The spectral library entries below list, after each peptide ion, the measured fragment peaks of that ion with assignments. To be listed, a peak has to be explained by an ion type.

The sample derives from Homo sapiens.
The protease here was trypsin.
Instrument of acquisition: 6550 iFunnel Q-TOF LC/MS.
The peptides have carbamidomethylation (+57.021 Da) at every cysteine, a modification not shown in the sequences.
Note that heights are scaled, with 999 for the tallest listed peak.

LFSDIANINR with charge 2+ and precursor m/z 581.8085
Mz 233.1640 Int 813 = a2
Mz 261.1594 Int 353 = b2
Mz 316.1471 Int 136 = internal SDI
Mz 402.2399 Int 199 = y3
Mz 443.2305 Int 291 = y8-NH3^2
Mz 451.7411 Int 221 = y8^2
Mz 463.2116 Int 105 = b4
Mz 516.2824 Int 255 = y4
Mz 572.8109 Int 258 = precursor-H2O^2
Mz 576.2874 Int 62 = b5
Mz 587.3289 Int 543 = y5
Mz 647.3357 Int 157 = b6
Mz 700.4044 Int 259 = y6
Mz 761.3773 Int 131 = b7
Mz 815.4351 Int 218 = y7
Mz 885.4427 Int 132 = y8-NH3
Mz 902.4666 Int 999 = y8
Mz 1049.5284 Int 215 = y9
Conf.: 90%

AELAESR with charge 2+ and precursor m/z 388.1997
Mz 102.0544 Int 61 = imm(E)
Mz 173.0903 Int 346 = a2
Mz 175.1166 Int 50 = y1
Mz 201.0865 Int 999 = b2
Mz 222.6141 Int 18 = y4-H2O^2
Mz 262.1501 Int 163 = y2
Mz 286.1754 Int 23 = a3
Mz 288.1597 Int 152 = y5^2
Mz 314.1693 Int 117 = b3
Mz 352.6826 Int 42 = y6^2
Mz 373.1855 Int 16 = y3-H2O
Mz 379.1929 Int 58 = precursor-H2O^2
Mz 379.6851 Int 42 = precursor-NH3^2
Mz 385.2046 Int 57 = b4
Mz 391.1906 Int 214 = y3
Mz 444.2152 Int 13 = y4-H2O
Mz 462.2292 Int 499 = y4
Mz 575.3137 Int 716 = y5
Mz 704.3546 Int 57 = y6
Conf.: 99%

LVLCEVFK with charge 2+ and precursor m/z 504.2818
Mz 120.0796 Int 72 = imm(F)
Mz 147.1127 Int 13 = y1
Mz 185.1635 Int 409 = a2
Mz 213.1585 Int 619 = b2
Mz 326.2452 Int 40 = b3
Mz 398.2060 Int 55 = y6^2
Mz 522.2924 Int 18 = y4
Mz 682.3212 Int 57 = y5
Mz 714.3834 Int 44 = b6
Mz 795.4022 Int 999 = y6
Mz 894.4705 Int 107 = y7
Conf.: 99%

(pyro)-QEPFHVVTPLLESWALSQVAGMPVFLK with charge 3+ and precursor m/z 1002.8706
Mz 110.0723 Int 204 = imm(H)
Mz 159.0903 Int 611 = imm(W)
Mz 324.2288 Int 101 = internal PLL
Mz 345.1527 Int 221 = internal SWA
Mz 407.2624 Int 751 = y3
Mz 603.3862 Int 999 = y5
Mz 687.3557 Int 87 = b12^2
Mz 721.8641 Int 207 = b13-H2O^2
Mz 730.8682 Int 457 = b13^2
Mz 734.4216 Int 267 = y6
Mz 773.9141 Int 119 = y14^2
Mz 791.4438 Int 405 = y7
Mz 815.4103 Int 199 = b14-NH3^2
Mz 859.4327 Int 476 = b15^2
Mz 862.4855 Int 330 = y8
Mz 915.9675 Int 114 = b16^2
Mz 916.4709 Int 231 = b16^2 isotope
Mz 921.4467 Int 101 = b8
Mz 959.4913 Int 340 = b17^2
Mz 961.5503 Int 571 = y9
Mz 997.2039 Int 84 = precursor-NH3^3
Mz 1073.0509 Int 316 = b19^2
Mz 1089.6031 Int 69 = y10
Mz 1108.5623 Int 251 = b20^2
Mz 1131.5826 Int 112 = b10
Mz 1159.6228 Int 119 = y11-NH3
Mz 1176.6453 Int 240 = y11
Mz 1244.6604 Int 88 = b11
Mz 1373.6964 Int 247 = b12
Mz 1442.7163 Int 115 = b13-H2O
Conf.: 90%